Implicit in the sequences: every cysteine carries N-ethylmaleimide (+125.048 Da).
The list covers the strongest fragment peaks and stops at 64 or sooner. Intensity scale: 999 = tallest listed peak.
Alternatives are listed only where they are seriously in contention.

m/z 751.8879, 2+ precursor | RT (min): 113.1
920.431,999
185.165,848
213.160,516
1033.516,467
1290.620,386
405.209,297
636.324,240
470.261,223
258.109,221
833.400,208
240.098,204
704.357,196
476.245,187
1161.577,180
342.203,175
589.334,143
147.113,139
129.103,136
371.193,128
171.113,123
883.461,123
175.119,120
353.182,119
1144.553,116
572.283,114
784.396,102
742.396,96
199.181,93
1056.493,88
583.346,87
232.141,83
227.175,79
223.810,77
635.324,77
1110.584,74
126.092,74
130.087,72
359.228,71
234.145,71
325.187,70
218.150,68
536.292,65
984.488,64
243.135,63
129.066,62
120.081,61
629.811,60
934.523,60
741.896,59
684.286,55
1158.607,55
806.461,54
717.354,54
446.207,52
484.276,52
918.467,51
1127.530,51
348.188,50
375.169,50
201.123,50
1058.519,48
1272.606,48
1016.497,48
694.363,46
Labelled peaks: y1+ +K at 147.113, y2+ +S at 234.145, y3+ +N at 348.188, y4+ +G at 405.209, y5+ +A at 476.245, y6+ +L at 589.334, y7+ +D at 704.357, y8+ +E at 833.400, y9+ +S at 920.431, y10+ +L at 1033.516, y11+ +Q at 1161.577, y12+ +E at 1290.620, b2+ +VI at 213.160, b3+ +E at 342.203, b4+ +Q at 470.261, b5+ +L at 583.346, y1-H2O+ at 129.103, y1-NH3+ at 130.087, y10-NH3+ at 1016.497, y11-NH3+ at 1144.553, y11-H2O++ at 572.283, y12-H2O+ at 1272.606, a2+ at 185.165, internal AG at 129.066, internal LS at 201.123, internal EQ-H2O at 240.098, internal IE at 243.135, internal EQ at 258.109, internal IEQ-H2O at 353.182, internal IEQ at 371.193, internal IEQL at 484.276
What it could be:
1. VIEQLSEDLAGNSK (99%)
Mods: none | Chemical formula: C63H107N17O25 | Calculated monoisotopic mass: 1501.7624 Da | Precursor mass error: -0.8 ppm | Cleavages seen: 12 of 13 | Order not shown by the fragments: V1-I2

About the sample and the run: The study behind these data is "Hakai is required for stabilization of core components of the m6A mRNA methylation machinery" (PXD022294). Organism(s): Drosophila melanogaster. Experimental condition: strain: S2R+; material: cells; genotype: control knockdown (lacZ dsRNA). Enzyme: trypsin. Instrument = Q Exactive Plus; fragmentation = HCD.